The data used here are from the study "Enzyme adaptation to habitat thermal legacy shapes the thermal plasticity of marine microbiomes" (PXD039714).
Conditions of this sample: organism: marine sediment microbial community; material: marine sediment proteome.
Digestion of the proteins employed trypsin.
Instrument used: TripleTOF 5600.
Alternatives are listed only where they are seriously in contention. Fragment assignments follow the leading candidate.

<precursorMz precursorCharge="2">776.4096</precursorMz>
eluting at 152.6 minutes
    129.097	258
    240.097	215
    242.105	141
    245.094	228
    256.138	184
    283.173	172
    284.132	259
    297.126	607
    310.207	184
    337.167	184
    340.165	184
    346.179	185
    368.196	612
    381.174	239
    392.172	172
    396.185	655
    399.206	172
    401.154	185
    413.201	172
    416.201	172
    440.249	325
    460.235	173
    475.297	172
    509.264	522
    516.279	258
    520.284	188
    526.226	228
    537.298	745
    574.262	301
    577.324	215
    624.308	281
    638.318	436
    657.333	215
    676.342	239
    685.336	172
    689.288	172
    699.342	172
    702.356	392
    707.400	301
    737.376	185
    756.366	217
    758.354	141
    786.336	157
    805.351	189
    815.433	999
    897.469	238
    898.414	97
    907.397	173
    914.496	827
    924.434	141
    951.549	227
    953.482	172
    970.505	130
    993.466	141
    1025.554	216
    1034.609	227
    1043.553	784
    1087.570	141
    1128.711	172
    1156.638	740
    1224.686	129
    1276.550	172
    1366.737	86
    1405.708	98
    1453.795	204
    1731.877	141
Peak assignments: 702.356 -> y6, 815.433 -> y7 +L, 914.496 -> y8 +V, 1043.553 -> y9 +E, 1156.638 -> y10 +I, 240.097 -> b2 +[Gln->pyro-Glu]-QQ, 396.185 -> b4 +GV, 509.264 -> b5 +I, 638.318 -> b6 +E, 737.376 -> b7 +V, 685.336 -> y6-NH3, 897.469 -> y8-NH3, 1025.554 -> y9-H2O
Candidate peptides:
#1 [Gln->pyro-Glu]-QQGVIEVLQNDVAR (probable)
PTMs: cyclisation to pyroglutamate on the N-terminus; Chemical formula: C66H110N20O23; Theoretical neutral mass: 1550.8053 Da; Error: -0.4 ppm; Intensity explained: 36%; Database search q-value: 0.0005; Order not fixed by the main ion series: Q1-Q2, G3-V4, Q9-R14